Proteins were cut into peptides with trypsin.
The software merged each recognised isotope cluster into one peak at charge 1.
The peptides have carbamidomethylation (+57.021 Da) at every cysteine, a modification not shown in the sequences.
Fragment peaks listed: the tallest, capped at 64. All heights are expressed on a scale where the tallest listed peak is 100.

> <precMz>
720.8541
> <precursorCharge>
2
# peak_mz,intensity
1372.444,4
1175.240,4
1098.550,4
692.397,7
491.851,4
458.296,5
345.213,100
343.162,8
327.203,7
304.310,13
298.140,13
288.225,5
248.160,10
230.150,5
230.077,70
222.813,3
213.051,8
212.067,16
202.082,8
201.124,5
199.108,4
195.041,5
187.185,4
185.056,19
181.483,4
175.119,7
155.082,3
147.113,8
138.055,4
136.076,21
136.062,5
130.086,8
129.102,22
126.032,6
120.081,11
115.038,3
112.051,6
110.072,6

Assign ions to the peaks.
- y1, 147.113
- y2, 248.160
- y3, 345.213
- y4, 458.296
- y6, 692.397
- y9, 1098.550
- b2, 230.077
- b3, 343.162
- y1-H2O, 129.102
- y1-NH3, 130.086
- y2-H2O, 230.150
- y3-H2O, 327.203
- b2-H2O, 212.067
- b2-NH3, 213.051
- a2, 202.082
- internal PT, 199.108
- F immonium, 120.081
- Y immonium, 136.076

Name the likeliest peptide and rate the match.
DNLENYSFLPTK - 99%